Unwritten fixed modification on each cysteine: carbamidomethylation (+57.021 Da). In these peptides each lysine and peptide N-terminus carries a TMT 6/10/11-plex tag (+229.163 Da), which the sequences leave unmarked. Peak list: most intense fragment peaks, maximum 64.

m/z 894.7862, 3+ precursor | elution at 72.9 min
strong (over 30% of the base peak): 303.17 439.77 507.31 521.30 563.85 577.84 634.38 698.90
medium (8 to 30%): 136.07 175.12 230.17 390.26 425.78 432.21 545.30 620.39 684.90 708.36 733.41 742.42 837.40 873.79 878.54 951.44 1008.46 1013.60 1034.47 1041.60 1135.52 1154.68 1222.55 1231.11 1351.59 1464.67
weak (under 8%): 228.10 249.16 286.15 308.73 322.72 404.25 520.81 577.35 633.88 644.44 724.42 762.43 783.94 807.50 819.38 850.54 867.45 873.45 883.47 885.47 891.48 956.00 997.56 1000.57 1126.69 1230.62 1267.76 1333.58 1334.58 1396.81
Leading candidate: GKYAYLLESTM[+15.9949]NEYIEQR, probability 99%
Elemental formula: C114[13C]8H190N26[15N]2O37S
Explained intensity: 73%
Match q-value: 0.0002
Observed mass: 2681.337 Da
Marked peaks: 136.07: imm Y; 175.12: y1; 230.17: tag ion; 286.15: y2-NH3; 303.17: y2; 322.72: b2^2; 404.25: b3^2; 432.21: y3; 439.77: b4^2; 521.30: b5^2; 545.30: y4; 577.84: b6^2; 634.38: b7^2; 644.44: b2; 698.90: b8^2; 708.36: y5; 733.41: b9-H2O^2; 742.42: b9^2; 783.94: b10-H2O^2; 807.50: b3; 819.38: y6-H2O; 837.40: y6; 850.54: a4; 873.45: parent-CH4SO^3; 873.79: parent-CH4SO^3+i; 878.54: b4; 951.44: y7; 1013.60: a5; 1034.47: y8-CH4SO; 1041.60: b5; 1126.69: a6; 1135.52: y9-CH4SO; 1154.68: b6; 1222.55: y10-CH4SO; 1267.76: b7; 1351.59: y11-CH4SO; 1396.81: b8; 1464.67: y12-CH4SO

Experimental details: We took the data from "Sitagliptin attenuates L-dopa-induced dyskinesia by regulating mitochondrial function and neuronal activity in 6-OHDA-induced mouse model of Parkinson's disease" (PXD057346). Sample: Mus musculus. Peptides were produced with trypsin as the protease. Tandem mass spectra were obtained on Orbitrap Exploris 240 by means of HCD fragmentation.